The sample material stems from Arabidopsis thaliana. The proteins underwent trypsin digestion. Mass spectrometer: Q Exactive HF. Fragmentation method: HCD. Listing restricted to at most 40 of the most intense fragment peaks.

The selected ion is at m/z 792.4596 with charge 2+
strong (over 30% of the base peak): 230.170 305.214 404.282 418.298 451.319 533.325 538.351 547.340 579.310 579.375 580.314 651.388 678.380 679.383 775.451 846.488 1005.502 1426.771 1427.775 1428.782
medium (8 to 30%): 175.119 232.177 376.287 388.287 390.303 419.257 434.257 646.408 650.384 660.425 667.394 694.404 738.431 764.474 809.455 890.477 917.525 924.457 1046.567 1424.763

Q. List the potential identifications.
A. [+304.2071]-VELEAAESK[+304.2071]
Reliability: very high, 99%

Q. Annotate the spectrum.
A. 451.319 is y1, 538.351 is y2, 667.394 is y3, 738.431 is y4, 404.282 is b1, 533.325 is b2, 646.408 is b3, 775.451 is b4, 846.488 is b5, 917.525 is b6, 1046.567 is b7, 376.287 is a1, 305.214 is cleaved tag

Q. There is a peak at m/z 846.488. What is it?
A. At m/z 846.488: b5, corresponding to the first 5 residues (VELEA), charge 1+.

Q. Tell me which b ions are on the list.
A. b1, b2, b3, b4, b5, b6 and b7.

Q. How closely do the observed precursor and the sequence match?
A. From the calculated m/z, 792.4604, an error of -1.1 ppm follows.